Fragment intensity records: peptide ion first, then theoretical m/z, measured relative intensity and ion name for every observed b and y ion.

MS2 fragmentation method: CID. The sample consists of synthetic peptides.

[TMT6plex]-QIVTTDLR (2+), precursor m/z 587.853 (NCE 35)
175.119:20 y1
288.203:819 y2
358.229:40 b1
471.313:40 b2
570.381:50 b3
671.429:20 b4
704.394:20 y6
772.477:10 b5
817.478:30 y7
887.504:999 b6
1000.588:20 b7

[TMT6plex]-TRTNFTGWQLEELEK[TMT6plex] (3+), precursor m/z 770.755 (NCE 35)
331.218:10 b1
351.708:10 b4++
376.276:250 y1
475.766:30 b6++
487.319:80 b2
504.277:60 b7++
505.318:390 y2
588.367:30 b3
597.317:190 b8++
618.402:350 y3
652.358:30 y8++
661.346:999 b9++
680.869:10 y9++
702.410:40 b4
717.888:689 b10++
731.393:30 y10++
747.445:350 y4
782.409:480 b11++
804.927:20 y11++
846.931:789 b12++
849.478:30 b5
876.488:360 y5
903.473:380 b13++
912.472:80 y13++
950.526:20 b6
967.994:360 b14++
989.572:230 y6
990.523:160 y14++
1007.547:50 b7
1117.630:40 y7
1193.626:80 b8
1303.710:10 y8
1321.685:70 b9
1360.731:10 y9
1434.769:20 b10
1563.812:10 b11

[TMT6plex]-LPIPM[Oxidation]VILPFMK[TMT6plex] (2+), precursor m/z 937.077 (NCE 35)
343.254:619 b1
376.276:150 y1
440.307:100 b2
489.306:10 y6++
507.316:90 y2
538.841:10 y7++
553.391:729 b3
612.358:20 y8++
654.385:30 y3
660.885:480 y9++
717.427:20 y10++
751.437:999 y4
765.953:270 y11++
797.479:40 b5
864.521:340 y5
896.548:140 b6
977.606:150 y6
1009.632:100 b7
1076.674:110 y7
1122.716:240 b8
1223.709:20 y8
1320.762:809 y9
1366.837:30 b10
1433.846:50 y10
1497.877:110 b11
1530.899:969 y11

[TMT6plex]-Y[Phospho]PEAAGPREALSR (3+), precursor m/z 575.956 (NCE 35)
175.119:50 y1
262.151:30 y2
366.212:10 y6++
375.235:40 y3
414.738:160 y7++
443.249:609 y8++
446.272:190 y4
473.200:290 b1
478.767:340 y9++
514.286:999 y10++
570.253:320 b2
627.333:460 y12++
640.797:160 b9++
676.316:150 b10++
699.295:679 b3
732.858:210 b11++
770.332:260 b4
776.374:190 b12++
828.469:10 y7
841.369:300 b5
885.490:20 y8
898.391:130 b6

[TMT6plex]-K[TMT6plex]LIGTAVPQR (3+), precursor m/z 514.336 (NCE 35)
175.119:90 y1
294.218:210 b1++
303.178:50 y2
350.760:509 b2++
364.706:20 y7++
400.230:140 y3
407.302:519 b3++
435.812:180 b4++
477.790:100 y9++
486.336:360 b5++
499.299:290 y4
521.855:709 b6++
570.336:130 y5
571.389:999 b7++
587.428:30 b1
619.915:30 b8++
671.383:120 y6
683.945:180 b9++
700.512:30 b2
728.405:480 y7
813.596:10 b3
841.489:100 y8
870.618:30 b4
954.573:60 y9
1042.703:10 b6
1141.771:50 b7

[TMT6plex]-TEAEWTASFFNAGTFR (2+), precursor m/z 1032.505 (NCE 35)
322.187:10 y2
331.218:90 b1
423.235:40 y3
460.260:490 b2
480.257:70 y4
531.298:350 b3
551.294:110 y5
660.340:999 b4
665.337:200 y6
702.838:10 y12++
767.360:20 y13++
802.878:70 y14++
812.405:340 y7
846.419:539 b5
867.400:40 y15++
947.467:440 b6
959.473:380 y8
1018.504:220 b7
1046.505:450 y9
1105.536:250 b8
1117.542:569 y10
1218.590:719 y11
1252.605:70 b9
1399.673:120 b10
1404.670:829 y12
1513.716:110 b11
1533.712:290 y13
1584.753:100 b12
1604.749:410 y14
1641.775:40 b13
1733.792:180 y15
1742.822:30 b14
1889.891:80 b15

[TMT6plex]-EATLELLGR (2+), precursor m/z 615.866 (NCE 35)
175.119:30 y1
229.658:10 y4++
232.140:30 y2
345.224:40 y3
359.213:240 b1
430.250:110 b2
458.309:799 y4
531.298:110 b3
587.351:90 y5
644.382:220 b4
700.435:60 y6
773.424:999 b5
801.483:170 y7
872.520:360 y8
886.508:410 b6
999.592:210 b7
1056.614:190 b8

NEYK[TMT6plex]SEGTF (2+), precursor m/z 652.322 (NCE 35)
244.093:90 b2
267.134:100 y2
324.155:90 y3
382.711:30 b4++
407.156:130 b3
426.227:10 b5++
453.198:60 y4
490.748:110 b6++
519.259:70 b7++
530.779:200 y7++
540.230:220 y5
569.783:999 b8++
595.301:50 y8++
764.414:420 b4
851.446:170 b5
897.488:230 y6
980.489:460 b6
1037.510:160 b7
1060.551:240 y7
1138.558:10 b8

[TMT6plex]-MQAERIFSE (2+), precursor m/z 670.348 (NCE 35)
235.092:250 y2
361.211:389 b1
382.161:83 y3
423.229:971 b5++
479.771:333 b6++
489.269:472 b2
490.246:111 y8++
495.245:28 y4
553.305:999 b7++
560.306:444 b3
596.821:638 b8++
651.346:666 y5
689.349:638 b4
780.389:139 y6
845.450:83 b5
851.426:389 y7
958.534:55 b6
979.484:611 y8
1105.603:83 b7

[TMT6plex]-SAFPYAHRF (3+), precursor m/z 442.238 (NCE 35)
166.086:80 y1
230.127:60 y3++
265.645:100 y4++
317.202:310 b1
322.187:70 y2
347.177:10 y5++
388.239:220 b2
395.703:779 y6++
459.246:320 y3
469.238:20 y7++
502.264:30 b7++
504.756:30 y8++
530.283:549 y4
535.308:999 b3
580.314:50 b8++
693.347:200 y5
790.399:70 y6
795.424:80 b5
866.461:30 b6

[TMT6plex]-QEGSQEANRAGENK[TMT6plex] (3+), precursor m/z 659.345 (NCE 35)
358.229:234 b1
376.276:149 y1
452.264:64 y6++
487.271:361 b2
490.319:468 y2
509.286:42 y7++
544.293:829 b3
609.325:106 y9++
615.307:638 b9++
619.361:191 y3
631.325:170 b4
673.355:64 y10++
676.383:340 y4
679.337:64 b11++
716.871:128 y11++
743.858:659 b12++
745.381:999 y12++
747.420:510 y5
759.383:234 b5
800.879:468 b13++
809.903:957 y13++
888.426:489 b6
903.521:298 y6
959.463:149 b7
1073.506:64 b8

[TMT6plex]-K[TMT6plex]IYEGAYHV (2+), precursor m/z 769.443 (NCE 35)
255.145:140 y2
418.208:60 y3
419.690:20 y7++
489.246:10 y4
496.813:60 b4++
525.323:50 b5++
546.267:140 y5
560.842:370 b6++
587.428:60 b1
642.374:999 b7++
675.310:30 y6
700.512:60 b2
838.373:40 y7
863.576:40 b3
951.457:20 y8
992.618:150 b4
1049.640:30 b5
1120.677:110 b6
1283.740:160 b7

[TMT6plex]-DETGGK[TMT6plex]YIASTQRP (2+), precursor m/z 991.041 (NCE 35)
345.197:110 b1
400.230:10 y3
474.240:70 b2
501.278:20 y4
575.287:30 b3
588.310:50 y5
605.329:30 b7++
632.309:20 b4
646.880:20 y9++
659.347:100 y6
661.871:50 b8++
675.391:40 y10++
689.330:10 b5
697.390:60 b9++
703.901:50 y11++
740.906:40 b10++
754.425:190 y12++
772.431:60 y7
791.430:40 b11++
818.946:999 y13++
855.459:60 b12++
933.510:609 b13++
935.495:90 y8
1046.588:60 b6
1209.652:90 b7
1292.752:10 y9
1322.736:70 b8
1349.774:30 y10
1393.773:80 b9
1406.795:70 y11
1480.805:40 b10
1507.843:70 y12
1636.886:70 y13
1709.911:20 b12

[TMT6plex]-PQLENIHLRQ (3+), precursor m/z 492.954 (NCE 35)
147.076:20 y1
277.164:280 y4++
303.178:140 y2
333.706:190 y5++
390.727:160 y6++
416.262:529 y3
455.282:400 b2
511.791:20 y8++
531.301:200 b7++
553.320:999 y4
568.366:340 b3
575.820:10 y9++
587.843:160 b8++
665.893:190 b9++
666.405:310 y5
697.408:330 b4
780.448:160 y6
811.451:470 b5
909.490:40 y7
924.535:240 b6